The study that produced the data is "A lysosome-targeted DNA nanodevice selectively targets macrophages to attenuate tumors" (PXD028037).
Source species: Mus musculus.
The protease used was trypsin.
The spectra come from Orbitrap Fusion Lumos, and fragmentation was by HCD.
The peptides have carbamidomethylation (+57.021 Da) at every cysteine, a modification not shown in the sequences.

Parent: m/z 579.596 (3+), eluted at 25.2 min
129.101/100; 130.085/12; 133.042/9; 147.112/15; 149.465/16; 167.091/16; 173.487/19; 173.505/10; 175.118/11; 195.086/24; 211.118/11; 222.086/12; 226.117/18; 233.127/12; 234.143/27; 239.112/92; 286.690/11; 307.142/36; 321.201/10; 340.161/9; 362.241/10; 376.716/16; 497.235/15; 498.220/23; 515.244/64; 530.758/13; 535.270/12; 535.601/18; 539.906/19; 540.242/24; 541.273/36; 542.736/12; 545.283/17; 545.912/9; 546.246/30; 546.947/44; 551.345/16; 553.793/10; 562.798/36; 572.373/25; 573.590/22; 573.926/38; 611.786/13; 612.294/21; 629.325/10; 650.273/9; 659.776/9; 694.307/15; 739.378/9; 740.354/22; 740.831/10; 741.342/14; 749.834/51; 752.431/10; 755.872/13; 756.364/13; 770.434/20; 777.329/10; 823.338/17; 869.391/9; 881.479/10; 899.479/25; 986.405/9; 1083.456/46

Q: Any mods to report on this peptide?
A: None.

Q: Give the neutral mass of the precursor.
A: A neutral mass of 1735.766 Da follows from (m/z − 1.00728) × 3.

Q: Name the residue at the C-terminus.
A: Lysine (K)

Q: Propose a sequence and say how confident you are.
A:
* THTGEKPYECNICK (confidence 0.99)

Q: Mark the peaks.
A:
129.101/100 y1-H2O; 130.085/12 y1-NH3; 133.042/9 C(cam) immonium; 147.112/15 y1; 149.465/16 n/a; 167.091/16 n/a; 173.487/19 n/a; 173.505/10 n/a; 175.118/11 n/a; 195.086/24 n/a; 211.118/11 a2; 222.086/12 n/a; 226.117/18 n/a; 233.127/12 n/a; 234.143/27 n/a; 239.112/92 b2; 286.690/11 n/a; 307.142/36 y2; 321.201/10 n/a; 340.161/9 b3; 362.241/10 n/a; 376.716/16 n/a; 497.235/15 n/a; 498.220/23 n/a; 515.244/64 n/a; 530.758/13 n/a; 535.270/12 n/a; 535.601/18 n/a; 539.906/19 n/a; 540.242/24 n/a; 541.273/36 n/a; 542.736/12 n/a; 545.283/17 n/a; 545.912/9 y13+++; 546.246/30 n/a; 546.947/44 n/a; 551.345/16 n/a; 553.793/10 n/a; 562.798/36 n/a; 572.373/25 n/a; 573.590/22 parent-H2O+++; 573.926/38 parent-NH3+++; 611.786/13 n/a; 612.294/21 n/a; 629.325/10 n/a; 650.273/9 b11-H2O++; 659.776/9 n/a; 694.307/15 y5; 739.378/9 n/a; 740.354/22 n/a; 740.831/10 y12-H2O++; 741.342/14 n/a; 749.834/51 y12++; 752.431/10 n/a; 755.872/13 n/a; 756.364/13 n/a; 770.434/20 n/a; 777.329/10 n/a; 823.338/17 y6; 869.391/9 n/a; 881.479/10 n/a; 899.479/25 n/a; 986.405/9 y7; 1083.456/46 y8